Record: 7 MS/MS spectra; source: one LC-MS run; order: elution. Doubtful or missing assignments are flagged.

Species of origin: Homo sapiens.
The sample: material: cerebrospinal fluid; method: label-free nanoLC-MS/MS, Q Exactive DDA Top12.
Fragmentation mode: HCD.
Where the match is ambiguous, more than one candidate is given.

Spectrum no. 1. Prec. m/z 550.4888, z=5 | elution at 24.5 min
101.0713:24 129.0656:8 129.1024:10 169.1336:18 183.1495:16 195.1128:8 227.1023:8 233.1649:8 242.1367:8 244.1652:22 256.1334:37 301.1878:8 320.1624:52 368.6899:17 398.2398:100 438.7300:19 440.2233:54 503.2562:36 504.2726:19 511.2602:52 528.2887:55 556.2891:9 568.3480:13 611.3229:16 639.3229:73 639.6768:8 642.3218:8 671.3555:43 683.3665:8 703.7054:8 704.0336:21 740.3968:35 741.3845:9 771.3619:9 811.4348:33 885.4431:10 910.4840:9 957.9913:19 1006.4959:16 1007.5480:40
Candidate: GRPEAQPPPLSSEHKEPVAGDAVPGPK isolated at M+1 (0.90)
Labelled peaks: 244.17 (y2+), 301.19 (y3+), 398.24 (y4+), 568.35 (y6+), 683.37 (y7+), 740.40 (y8+), 811.43 (y9+), 910.48 (y10+), 1007.55 (y11+), 504.27 (y11++), 957.99 (y19++), 671.36 (y20+++), 703.71 (y21+++), 440.22 (b4+), 511.26 (b5+), 256.13 (b5++), 639.32 (b6+), 320.16 (b6++), 368.69 (b7++), 129.10 (y1-H2O+), 611.32 (a6+), 129.07 (int AG), 195.11 (int PP), 227.10 (int PE), 101.07 (immonium Q), 704.03 (y21+++ isotope)

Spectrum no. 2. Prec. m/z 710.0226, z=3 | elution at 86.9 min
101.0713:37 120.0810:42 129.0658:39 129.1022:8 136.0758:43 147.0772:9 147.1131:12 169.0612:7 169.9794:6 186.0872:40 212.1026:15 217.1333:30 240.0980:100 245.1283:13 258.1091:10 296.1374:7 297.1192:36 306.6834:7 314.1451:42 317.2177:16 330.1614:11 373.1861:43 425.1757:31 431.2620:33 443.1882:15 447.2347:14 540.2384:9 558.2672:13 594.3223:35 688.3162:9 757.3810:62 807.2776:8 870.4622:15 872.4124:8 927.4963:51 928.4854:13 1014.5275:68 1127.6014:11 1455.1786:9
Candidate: EQGQPFQGQLSGLYYNGLK isolated at M+1 (0.90)
Labelled peaks: 147.11 (y1+), 317.22 (y3+), 431.26 (y4+), 594.32 (y5+), 757.38 (y6+), 870.46 (y7+), 927.50 (y8+), 1014.53 (y9+), 1127.60 (y10+), 258.11 (b2+), 443.19 (b4+), 540.24 (b5+), 129.10 (y1-H2O+), 240.10 (b2-H2O+), 297.12 (b3-H2O+), 425.18 (b4-H2O+), 186.09 (int QG), 217.13 (int PF-CO), 245.13 (int PF), 314.15 (int QGQ), 373.19 (int QPF), 558.27 (int PFQGQ), 101.07 (immonium Q), 120.08 (immonium F), 136.08 (immonium Y)

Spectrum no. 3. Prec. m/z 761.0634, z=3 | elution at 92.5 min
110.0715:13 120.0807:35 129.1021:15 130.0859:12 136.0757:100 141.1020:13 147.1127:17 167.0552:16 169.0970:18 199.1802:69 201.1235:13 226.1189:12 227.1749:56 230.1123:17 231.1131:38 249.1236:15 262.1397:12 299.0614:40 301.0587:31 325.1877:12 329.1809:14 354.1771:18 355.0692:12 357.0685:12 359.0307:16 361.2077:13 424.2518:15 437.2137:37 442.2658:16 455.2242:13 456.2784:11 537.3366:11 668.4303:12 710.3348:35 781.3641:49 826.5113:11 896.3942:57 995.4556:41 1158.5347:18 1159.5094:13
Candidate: LLLSAAVPAGQTYVDAGYEVDK isolated at M+1 (0.90)
Labelled peaks: 147.11 (y1+), 262.14 (y2+), 361.21 (y3+), 710.33 (y6+), 781.36 (y7+), 896.39 (y8+), 995.46 (y9+), 1158.53 (y10+), 227.17 (b2+), 668.43 (b7+), 129.10 (y1-H2O+), 130.09 (y1-NH3+), 199.18 (a2+), 141.10 (int PA-CO), 169.10 (int PA), 201.12 (int LS), 226.12 (int PAG), 230.11 (int QT), 325.19 (int VPAG), 329.18 (int SAAV), 354.18 (int PAGQ), 455.22 (int PAGQT), 136.08 (immonium Y)

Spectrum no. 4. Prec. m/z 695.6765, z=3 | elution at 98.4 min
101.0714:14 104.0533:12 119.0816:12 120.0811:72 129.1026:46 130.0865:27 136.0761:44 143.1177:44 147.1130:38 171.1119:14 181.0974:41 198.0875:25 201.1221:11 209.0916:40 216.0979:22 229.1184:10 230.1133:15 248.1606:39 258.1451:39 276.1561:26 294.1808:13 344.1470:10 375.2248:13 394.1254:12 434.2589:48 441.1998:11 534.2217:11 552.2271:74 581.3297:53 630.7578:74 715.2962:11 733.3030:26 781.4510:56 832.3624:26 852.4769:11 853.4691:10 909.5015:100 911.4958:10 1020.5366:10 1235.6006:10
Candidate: EPLDDYVNTQGASLFSVTK isolated at M+1 (0.85)
Labelled peaks: 147.11 (y1+), 248.16 (y2+), 434.26 (y4+), 581.33 (y5+), 781.45 (y7+), 852.48 (y8+), 909.50 (y9+), 733.30 (b6+), 832.36 (b7+), 129.10 (y1-H2O+), 130.09 (y1-NH3+), 1020.54 (y10-NH3+), 209.09 (b2-H2O+), 552.23 (b5-H2O+), 715.30 (b6-H2O+), 198.09 (int NT-H2O), 201.12 (int SL), 216.10 (int NT), 229.12 (int LD), 230.11 (int TQ), 344.15 (int LDD), 394.13 (int DDY), 441.20 (int PLDD), 101.07 (immonium Q), 120.08 (immonium F), 136.08 (immonium Y)

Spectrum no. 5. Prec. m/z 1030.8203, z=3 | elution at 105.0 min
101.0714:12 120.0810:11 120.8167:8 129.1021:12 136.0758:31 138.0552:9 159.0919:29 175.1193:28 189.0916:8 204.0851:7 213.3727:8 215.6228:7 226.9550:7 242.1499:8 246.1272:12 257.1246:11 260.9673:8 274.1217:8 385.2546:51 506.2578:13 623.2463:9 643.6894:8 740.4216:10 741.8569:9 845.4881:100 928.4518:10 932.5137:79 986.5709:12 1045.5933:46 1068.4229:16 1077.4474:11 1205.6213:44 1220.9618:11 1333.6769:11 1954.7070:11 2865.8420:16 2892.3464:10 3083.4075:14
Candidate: GADGGWQHC(cam)VWSSSLQQC(cam)LSPSYLPLR isolated at M+1 (0.90)
Labelled peaks: 175.12 (y1+), 385.25 (y3+), 845.49 (y7+), 932.51 (y8+), 1045.59 (y9+), 1205.62 (y10+), 1333.68 (y11+), 1068.42 (b10+), 101.07 (a2+), 242.15 (int LQ), 246.13 (int C(cam)L-CO), 257.12 (int QQ), 274.12 (int C(cam)L), 136.08 (immonium Y), 159.09 (immonium W)

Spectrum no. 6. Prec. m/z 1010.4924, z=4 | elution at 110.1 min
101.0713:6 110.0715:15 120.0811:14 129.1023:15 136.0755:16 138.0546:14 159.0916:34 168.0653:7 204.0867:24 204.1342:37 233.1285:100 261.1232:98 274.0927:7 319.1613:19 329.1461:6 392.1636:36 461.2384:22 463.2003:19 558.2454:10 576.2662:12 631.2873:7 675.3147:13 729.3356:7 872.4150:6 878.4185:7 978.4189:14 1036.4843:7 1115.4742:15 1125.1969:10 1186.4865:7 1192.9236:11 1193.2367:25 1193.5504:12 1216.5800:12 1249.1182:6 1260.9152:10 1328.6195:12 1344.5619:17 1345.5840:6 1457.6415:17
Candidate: PYMASVQLNGAHLC(cam)GGVLVAEQWVLSAAHC(cam)LEDAADGK isolated at M+1 (0.90)
Labelled peaks: 204.13 (y2+), 319.16 (y3+), 461.24 (y5+), 576.27 (y6+), 978.42 (y9+), 1115.47 (y10+), 558.25 (y10++), 729.34 (y14++), 1328.62 (y25++), 261.12 (b2+), 392.16 (b3+), 463.20 (b4+), 878.42 (b17++), 1193.24 (b33+++), 129.10 (y1-H2O+), 631.29 (b6-H2O+), 233.13 (a2+), 329.15 (int AEQ), 101.07 (immonium Q), 110.07 (immonium H), 136.08 (immonium Y), 159.09 (immonium W)

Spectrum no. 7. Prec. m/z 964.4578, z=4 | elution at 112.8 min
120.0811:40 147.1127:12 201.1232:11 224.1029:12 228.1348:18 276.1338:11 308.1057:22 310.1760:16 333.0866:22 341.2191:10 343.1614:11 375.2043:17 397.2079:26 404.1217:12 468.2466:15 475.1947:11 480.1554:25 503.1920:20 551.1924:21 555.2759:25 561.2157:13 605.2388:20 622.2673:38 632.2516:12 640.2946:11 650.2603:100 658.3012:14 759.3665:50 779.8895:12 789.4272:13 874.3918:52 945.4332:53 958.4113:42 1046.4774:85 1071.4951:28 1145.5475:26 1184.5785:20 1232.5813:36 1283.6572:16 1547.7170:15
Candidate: FC(cam)GDAVPGSISSEGNELLVQFVSDLSVTADGFSASYK isolated at M+1 (0.80); FC(cam)GDAVPGSISSEGN(deam)ELLVQFVSDLSVTADGFSASYK (0.05)
Deamidation and a 13C precursor both add about 1 Da.
Labelled peaks (best match): 147.11 (y1+), 310.18 (y2+), 397.21 (y3+), 468.25 (y4+), 555.28 (y5+), 759.37 (y7+), 874.39 (y8+), 945.43 (y9+), 1046.48 (y10+), 1145.55 (y11+), 1232.58 (y12+), 1547.72 (y15+), 308.11 (b2+), 480.16 (b4+), 551.19 (b5+), 650.26 (b6+), 343.16 (y6-NH3++), 632.25 (b6-H2O+), 622.27 (a6+), 201.12 (int SI), 228.13 (int VQ), 276.13 (int QF), 333.09 (int C(cam)GD), 341.22 (int LVQ), 375.20 (int VQF), 404.12 (int C(cam)GDA), 120.08 (immonium F)